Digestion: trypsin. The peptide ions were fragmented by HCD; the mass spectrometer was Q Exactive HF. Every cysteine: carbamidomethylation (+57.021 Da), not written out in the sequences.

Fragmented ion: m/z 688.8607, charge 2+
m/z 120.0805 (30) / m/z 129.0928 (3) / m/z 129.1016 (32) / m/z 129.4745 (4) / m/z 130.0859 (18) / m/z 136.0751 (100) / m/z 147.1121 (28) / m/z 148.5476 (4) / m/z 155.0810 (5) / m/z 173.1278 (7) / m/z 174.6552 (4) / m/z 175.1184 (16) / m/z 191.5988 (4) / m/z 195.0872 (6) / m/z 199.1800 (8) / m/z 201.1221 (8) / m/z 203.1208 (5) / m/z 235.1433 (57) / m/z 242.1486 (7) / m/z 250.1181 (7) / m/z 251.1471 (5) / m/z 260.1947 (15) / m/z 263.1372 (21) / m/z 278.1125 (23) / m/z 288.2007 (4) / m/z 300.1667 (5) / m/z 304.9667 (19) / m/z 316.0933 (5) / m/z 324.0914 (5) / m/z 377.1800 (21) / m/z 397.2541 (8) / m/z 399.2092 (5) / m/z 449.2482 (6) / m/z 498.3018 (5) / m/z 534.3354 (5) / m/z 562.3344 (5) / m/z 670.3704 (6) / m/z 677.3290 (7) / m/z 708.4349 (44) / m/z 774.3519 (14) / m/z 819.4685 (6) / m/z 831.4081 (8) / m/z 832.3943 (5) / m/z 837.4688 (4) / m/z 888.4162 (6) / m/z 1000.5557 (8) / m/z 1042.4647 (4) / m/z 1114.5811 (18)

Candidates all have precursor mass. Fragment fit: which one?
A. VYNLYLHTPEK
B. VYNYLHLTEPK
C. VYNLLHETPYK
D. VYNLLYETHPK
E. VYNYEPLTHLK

E = VYNYEPLTHLK.

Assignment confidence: very high
Peak labels:
147.1121 → y1
260.1947 → y2
397.2541 → y3
498.3018 → y4
708.4349 → y6
837.4688 → y7
1114.5811 → y9
263.1372 → b2
377.1800 → b3
129.1016 → y1-H2O
130.0859 → y1-NH3
819.4685 → y7-H2O
235.1433 → a2
250.1181 → int(YN-CO)
251.1471 → int(HL)
278.1125 → int(YN)
449.2482 → int(PLTH)
562.3344 → int(PLTHL)
136.0751 → immonium Y